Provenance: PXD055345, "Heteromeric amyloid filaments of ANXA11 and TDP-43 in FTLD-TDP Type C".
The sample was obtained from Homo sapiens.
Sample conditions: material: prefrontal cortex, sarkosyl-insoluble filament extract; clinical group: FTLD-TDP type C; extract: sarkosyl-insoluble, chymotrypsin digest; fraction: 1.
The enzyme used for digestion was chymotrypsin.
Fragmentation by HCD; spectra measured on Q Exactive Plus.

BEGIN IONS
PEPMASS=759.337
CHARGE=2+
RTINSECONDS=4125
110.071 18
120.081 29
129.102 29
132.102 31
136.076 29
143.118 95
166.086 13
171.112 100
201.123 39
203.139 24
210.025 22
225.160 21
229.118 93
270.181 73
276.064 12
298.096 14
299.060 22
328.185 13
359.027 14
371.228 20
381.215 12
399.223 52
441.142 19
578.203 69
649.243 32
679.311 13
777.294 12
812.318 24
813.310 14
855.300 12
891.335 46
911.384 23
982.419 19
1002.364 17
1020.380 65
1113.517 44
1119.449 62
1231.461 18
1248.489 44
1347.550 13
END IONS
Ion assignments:
166.086 → y1+
441.142 → y3+
578.203 → y4+
649.243 → y5+
777.294 → y6+
891.335 → y7+
1020.380 → y8+
1119.449 → y9+
1248.489 → y10+
1347.550 → y11+
171.112 → b2+
270.181 → b3+
399.223 → b4+
1002.364 → y8-H2O+
1231.461 → y10-NH3+
381.215 → b4-H2O+
143.118 → a2+
371.228 → a4+
201.123 → VE-CO internal
229.118 → VE internal
276.064 → C[+57.0215]D internal
298.096 → HC[+57.0215] internal
328.185 → VEV internal
110.071 → immonium H
120.081 → immonium F
Call: GIVEVENQAHC[+57.0215]DF, secure
Modifications: carbamidomethylation on C11
Elemental formula: C64H96N18O23S
Matched intensity: 74%
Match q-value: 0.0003
Source protein: Septin-5 (SEPTIN5, Q99719)
Taxon: Homo sapiens
Observed mass: 1516.659 Da
Order taken from the database: G1-I2, C11-D12